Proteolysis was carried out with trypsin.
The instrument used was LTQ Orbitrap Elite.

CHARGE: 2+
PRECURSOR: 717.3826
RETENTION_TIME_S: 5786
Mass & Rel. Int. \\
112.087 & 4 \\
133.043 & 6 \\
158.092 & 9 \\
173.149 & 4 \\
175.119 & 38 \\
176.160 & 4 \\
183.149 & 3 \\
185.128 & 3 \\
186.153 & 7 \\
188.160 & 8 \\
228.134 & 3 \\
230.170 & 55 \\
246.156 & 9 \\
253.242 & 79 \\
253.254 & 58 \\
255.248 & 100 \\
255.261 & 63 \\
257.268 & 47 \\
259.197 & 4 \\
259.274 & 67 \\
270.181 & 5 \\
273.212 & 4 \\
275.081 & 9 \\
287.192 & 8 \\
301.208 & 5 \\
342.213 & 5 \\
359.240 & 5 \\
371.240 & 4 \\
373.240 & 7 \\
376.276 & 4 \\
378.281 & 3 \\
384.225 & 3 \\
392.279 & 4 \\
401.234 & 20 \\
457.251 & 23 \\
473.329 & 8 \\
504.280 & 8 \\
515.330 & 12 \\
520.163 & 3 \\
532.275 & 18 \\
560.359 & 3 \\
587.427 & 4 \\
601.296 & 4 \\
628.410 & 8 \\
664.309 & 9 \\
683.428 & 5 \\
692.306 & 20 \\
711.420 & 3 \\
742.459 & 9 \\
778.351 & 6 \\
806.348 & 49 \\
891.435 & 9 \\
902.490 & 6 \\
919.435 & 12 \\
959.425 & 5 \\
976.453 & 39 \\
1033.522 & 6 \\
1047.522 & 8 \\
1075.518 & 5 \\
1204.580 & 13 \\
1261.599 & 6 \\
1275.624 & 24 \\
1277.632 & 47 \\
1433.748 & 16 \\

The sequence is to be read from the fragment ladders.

For the precursor at m/z 717.3826 in charge state 2+, the neutral mass is 1432.751 Da.

Starting from water plus a proton (19.018), the y series reads from the C-terminus:
y1 175.119: +156.101 = R
y2 246.156: +71.037 = A
y3 359.240: +113.084 = L/I
y 515.330: +156.090 = tentatively R, or G + V, order unknown
y 628.410: +113.080 = L/I
y 742.459: +114.049 = N
y 902.490: +160.031 = C(+57.02)
y 1033.522: +131.032 = M
MH+ - last y ion: 400.24 = tentatively G + N, after taking off the terminal +229.16, order unknown

b fragments, read from the N-terminus, starting with one proton (1.007):
b1 287.192: +286.185 = G with the terminal +229.16
b2 401.234: +114.042 = N
b3 532.275: +131.041 = M
b4 692.306: +160.031 = C(+57.02)
b5 806.348: +114.042 = N
b6 919.435: +113.087 = L/I
b7 976.453: +57.018 = G
b8 1075.518: +99.065 = V
From the final b ion to the full peptide (MH+, water subtracted): 340.23 = a stretch that the mass alone does not identify

The peptide [TMT6plex]-GNMC[Carbamidomethyl]NIGVIAR is the match, with a theoretical mass of 1432.748 Da. Note that the steps do not separate L from I.

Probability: 99%
Fragment ions: 175.119 = y(1)+, 246.156 = y(2)+, 359.240 = y(3)+, 515.330 = y(5)+, 628.410 = y(6)+, 742.459 = y(7)+, 902.490 = y(8)+, 1033.522 = y(9)+, 287.192 = b(1)+, 401.234 = b(2)+, 532.275 = b(3)+, 692.306 = b(4)+, 806.348 = b(5)+, 919.435 = b(6)+, 976.453 = b(7)+, 1075.518 = b(8)+, 158.092 = y(1)-NH3+, 342.213 = y(3)-NH3+, 959.425 = b(7)-NH3+, 259.197 = a(1)+, 373.240 = a(2)+, 504.280 = a(3)+, 664.309 = a(4)+, 778.351 = a(5)+, 891.435 = a(6)+, 1047.522 = a(8)+, 1433.748 = p+, 270.181 = internal-IGV, 384.225 = internal-NIGV, 520.163 = internal-NMC[Carbamidomethyl]N, 112.087 = immonium R-NH3, 133.043 = immonium C(cam), 230.170 = intact tag